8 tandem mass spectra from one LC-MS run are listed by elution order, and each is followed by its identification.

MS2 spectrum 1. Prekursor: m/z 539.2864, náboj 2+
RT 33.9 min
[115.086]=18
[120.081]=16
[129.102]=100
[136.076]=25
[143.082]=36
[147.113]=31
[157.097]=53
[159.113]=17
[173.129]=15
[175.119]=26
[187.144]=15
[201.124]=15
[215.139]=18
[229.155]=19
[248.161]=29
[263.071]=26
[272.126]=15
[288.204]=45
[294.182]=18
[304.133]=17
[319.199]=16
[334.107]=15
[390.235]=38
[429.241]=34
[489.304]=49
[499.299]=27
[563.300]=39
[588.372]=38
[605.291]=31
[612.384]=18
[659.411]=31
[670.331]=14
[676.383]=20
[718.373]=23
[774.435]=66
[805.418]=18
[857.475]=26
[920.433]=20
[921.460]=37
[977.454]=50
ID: GVM[Oxidation]DAVVAATK - very strong, 99%
Molecular formula: C45H80N12O16S; Explained intensity: 51%; Cleavages seen: 9 of 10
Ion assignments: 115.09 int. AA-CO | 129.10 a2 | 143.08 int. AA | 147.11 y1 | 157.10 b2 | 248.16 y2 | 263.07 int. M[Oxidation]D | 304.13 b3 | 319.20 y3 | 334.11 int. M[Oxidation]DA | 390.24 y4 | 489.30 y5 | 588.37 y6 | 659.41 y7 | 774.44 y8 | 857.48 y9-CH4SO

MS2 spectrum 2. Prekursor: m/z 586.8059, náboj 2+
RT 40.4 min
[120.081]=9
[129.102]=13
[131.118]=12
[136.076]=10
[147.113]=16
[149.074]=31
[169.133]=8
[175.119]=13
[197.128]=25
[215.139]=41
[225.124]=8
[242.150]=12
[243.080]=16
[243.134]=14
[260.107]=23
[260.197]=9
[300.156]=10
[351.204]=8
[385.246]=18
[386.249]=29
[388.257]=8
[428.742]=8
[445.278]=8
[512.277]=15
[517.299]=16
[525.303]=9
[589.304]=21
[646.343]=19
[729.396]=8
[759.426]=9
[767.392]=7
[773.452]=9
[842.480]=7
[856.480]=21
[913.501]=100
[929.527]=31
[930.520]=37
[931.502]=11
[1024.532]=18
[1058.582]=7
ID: MQGPLEEQLK - very strong, 99%
Molecular formula: C50H85N13O17S; Explained intensity: 42%; Cleavages seen: 8 of 9
Ion assignments: 129.10 y1-H2O | 147.11 y1 | 243.08 b2-NH3 | 260.11 b2 | 260.20 y2 | 388.26 y3 | 428.74 y7++ | 512.28 y9-H2O++ | 517.30 y4 | 646.34 y5 | 759.43 y6 | 856.48 y7 | 913.50 y8 | 1024.53 y9-NH3

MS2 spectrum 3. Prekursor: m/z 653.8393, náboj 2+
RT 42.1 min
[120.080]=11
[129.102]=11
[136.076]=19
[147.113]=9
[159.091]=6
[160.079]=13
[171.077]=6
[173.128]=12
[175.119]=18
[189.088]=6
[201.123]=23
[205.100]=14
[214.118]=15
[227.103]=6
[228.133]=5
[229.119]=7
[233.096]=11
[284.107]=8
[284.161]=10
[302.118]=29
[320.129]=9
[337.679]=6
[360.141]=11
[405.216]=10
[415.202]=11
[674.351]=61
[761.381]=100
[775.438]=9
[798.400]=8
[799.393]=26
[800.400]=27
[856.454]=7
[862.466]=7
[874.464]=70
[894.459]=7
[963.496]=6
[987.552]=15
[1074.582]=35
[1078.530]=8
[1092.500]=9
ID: MTSLLSPTATER - very strong, 99%
Molecular formula: C54H95N15O20S; Explained intensity: 65%; Cleavages seen: 7 of 11
Ion assignments: 171.08 int. TS-H2O | 173.13 int. SL-CO | 175.12 y1 | 189.09 int. TS | 201.12 int. SL | 205.10 a2 | 233.10 b2 | 302.12 b3-H2O | 320.13 b3 | 337.68 y6++ | 405.22 y3 | 415.20 b4-H2O | 674.35 y6 | 761.38 y7 | 856.45 y8-H2O | 874.46 y8 | 987.55 y9 | 1074.58 y10

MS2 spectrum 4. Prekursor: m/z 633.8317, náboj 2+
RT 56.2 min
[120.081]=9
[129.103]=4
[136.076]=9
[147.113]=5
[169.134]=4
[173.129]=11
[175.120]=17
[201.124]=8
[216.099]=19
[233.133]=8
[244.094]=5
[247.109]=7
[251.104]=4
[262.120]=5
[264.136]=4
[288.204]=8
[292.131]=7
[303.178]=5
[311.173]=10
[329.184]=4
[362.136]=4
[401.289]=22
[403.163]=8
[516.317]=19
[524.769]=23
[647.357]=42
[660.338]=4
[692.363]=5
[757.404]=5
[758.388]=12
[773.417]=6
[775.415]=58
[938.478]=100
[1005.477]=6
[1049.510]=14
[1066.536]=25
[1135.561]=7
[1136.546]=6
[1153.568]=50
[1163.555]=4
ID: ISQYQMDILR - very strong, 99%
Molecular formula: C55H91N15O17S; Explained intensity: 84%; Cleavages seen: 9 of 9
Ion assignments: 136.08 Imm-Y | 173.13 a2 | 175.12 y1 | 201.12 b2 | 216.10 int. SQ | 264.14 int. QY-CO | 288.20 y2 | 292.13 int. QY | 311.17 b3-H2O | 329.18 b3 | 401.29 y3 | 516.32 y4 | 524.77 y8-H2O++ | 647.36 y5 | 757.40 y6-H2O | 758.39 y6-NH3 | 775.42 y6 | 938.48 y7 | 1049.51 y8-NH3 | 1066.54 y8 | 1135.56 y9-H2O | 1136.55 y9-NH3 | 1153.57 y9

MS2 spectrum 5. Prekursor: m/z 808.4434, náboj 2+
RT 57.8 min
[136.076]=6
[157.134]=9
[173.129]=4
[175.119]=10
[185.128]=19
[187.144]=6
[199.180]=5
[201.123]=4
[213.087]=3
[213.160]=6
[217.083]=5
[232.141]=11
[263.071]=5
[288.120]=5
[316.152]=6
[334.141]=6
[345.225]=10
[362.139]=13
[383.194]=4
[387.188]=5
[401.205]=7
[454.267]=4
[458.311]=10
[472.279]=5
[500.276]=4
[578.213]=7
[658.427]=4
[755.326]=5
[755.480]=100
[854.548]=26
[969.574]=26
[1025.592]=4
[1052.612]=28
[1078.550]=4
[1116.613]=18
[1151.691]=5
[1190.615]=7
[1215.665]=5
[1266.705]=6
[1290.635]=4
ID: LATDVM[Oxidation]DVPTVIIGR - very strong, 99%
Molecular formula: C70H122N18O23S; Explained intensity: 84%; Cleavages seen: 11 of 14
Ion assignments: 157.13 a2 | 173.13 int. TV-CO | 175.12 y1 | 185.13 b2 | 201.12 int. TV | 213.16 int. VI | 217.08 int. TD | 232.14 y2 | 263.07 int. M[Oxidation]D | 288.12 int. ATD | 316.15 int. TDV | 345.23 y3 | 362.14 int. DVM[Oxidation] | 383.19 b4-H2O | 387.19 int. ATDV | 401.21 b4 | 458.31 y4 | 472.28 a5 | 500.28 b5 | 658.43 y6 | 755.48 y7 | 854.55 y8 | 969.57 y9 | 1052.61 y10-CH4SO | 1116.61 y10 | 1215.67 y11 | 1266.71 y12-CH4SO

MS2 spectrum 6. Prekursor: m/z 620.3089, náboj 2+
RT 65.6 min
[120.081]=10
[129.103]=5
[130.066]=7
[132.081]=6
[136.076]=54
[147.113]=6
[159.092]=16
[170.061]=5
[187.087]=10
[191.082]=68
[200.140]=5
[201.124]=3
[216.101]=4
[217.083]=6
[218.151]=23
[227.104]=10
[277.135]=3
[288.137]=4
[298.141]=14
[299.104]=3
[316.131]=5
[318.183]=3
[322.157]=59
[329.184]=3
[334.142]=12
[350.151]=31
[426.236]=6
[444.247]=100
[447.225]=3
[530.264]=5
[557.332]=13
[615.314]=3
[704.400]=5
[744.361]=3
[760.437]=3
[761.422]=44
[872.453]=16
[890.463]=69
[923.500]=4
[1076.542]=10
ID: YWEGFLPEAK - very strong, 99%
Molecular formula: C61H82N12O16; Explained intensity: 81%; Cleavages seen: 8 of 9
Ion assignments: 120.08 Imm-F | 129.10 y1-H2O | 136.08 Imm-Y | 147.11 y1 | 159.09 Imm-W | 200.14 y2-H2O | 201.12 y2-NH3 | 218.15 y2 | 227.10 int. PE | 288.14 int. WE-CO | 298.14 int. PEA | 316.13 int. WE | 318.18 int. GFL | 322.16 a2 | 329.18 y3-H2O | 334.14 int. EGF | 350.15 b2 | 426.24 y4-H2O | 444.25 y4 | 447.23 int. EGFL | 530.26 y9-NH3++ | 557.33 y5 | 704.40 y6 | 761.42 y7 | 872.45 y8-H2O | 890.46 y8 | 1076.54 y9

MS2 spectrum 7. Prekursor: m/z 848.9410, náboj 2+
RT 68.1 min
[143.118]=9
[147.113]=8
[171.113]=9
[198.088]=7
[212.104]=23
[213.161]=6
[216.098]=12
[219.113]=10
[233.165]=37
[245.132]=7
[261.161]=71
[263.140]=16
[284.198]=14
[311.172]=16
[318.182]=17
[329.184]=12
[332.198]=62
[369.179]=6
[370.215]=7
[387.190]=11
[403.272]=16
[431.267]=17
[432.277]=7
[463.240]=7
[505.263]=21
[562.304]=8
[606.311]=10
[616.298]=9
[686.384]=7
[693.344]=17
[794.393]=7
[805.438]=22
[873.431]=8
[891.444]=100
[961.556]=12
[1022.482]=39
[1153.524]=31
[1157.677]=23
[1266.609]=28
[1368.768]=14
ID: LFAVLMMPSTTTEQK - very strong, 98%
Molecular formula: C75H125N17O23S2; Explained intensity: 71%; Cleavages seen: 10 of 14
Ion assignments: 143.12 int. AV-CO | 147.11 y1 | 171.11 int. AV | 213.16 int. VL | 219.11 int. FA | 233.17 a2 | 245.13 int. LM | 261.16 b2 | 284.20 int. AVL | 318.18 int. FAV | 332.20 b3 | 387.19 y3-NH3 | 403.27 a4 | 431.27 b4 | 505.26 y4 | 606.31 y5 | 794.39 y7 | 873.43 y8-H2O | 891.44 y8 | 1022.48 y9 | 1153.52 y10 | 1266.61 y11

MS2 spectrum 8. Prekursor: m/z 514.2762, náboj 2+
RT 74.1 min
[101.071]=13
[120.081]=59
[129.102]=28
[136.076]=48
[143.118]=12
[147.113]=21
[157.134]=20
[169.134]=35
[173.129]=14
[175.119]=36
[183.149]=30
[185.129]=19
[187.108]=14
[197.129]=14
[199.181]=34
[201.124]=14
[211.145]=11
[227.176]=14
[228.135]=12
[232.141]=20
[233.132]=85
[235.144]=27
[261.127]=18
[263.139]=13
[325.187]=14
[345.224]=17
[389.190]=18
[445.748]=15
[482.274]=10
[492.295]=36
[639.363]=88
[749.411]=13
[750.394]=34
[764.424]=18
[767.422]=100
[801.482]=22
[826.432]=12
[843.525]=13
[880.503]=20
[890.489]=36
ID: M[Oxidation]LQFFLGR - very strong, 99%
Molecular formula: C48H74N12O11S; Explained intensity: 54%; Cleavages seen: 7 of 7
Ion assignments: 101.07 Imm-Q | 120.08 Imm-F | 175.12 y1 | 197.13 b2-CH4SO | 232.14 y2 | 233.13 a2 | 261.13 b2 | 325.19 b3-CH4SO | 345.22 y3 | 389.19 b3 | 482.27 prec-CH4SO++ | 492.30 y4 | 639.36 y5 | 750.39 y6-NH3 | 767.42 y6 | 880.50 y7

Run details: Protein cleavage by trypsin. The spectra were recorded on Orbitrap Fusion Lumos.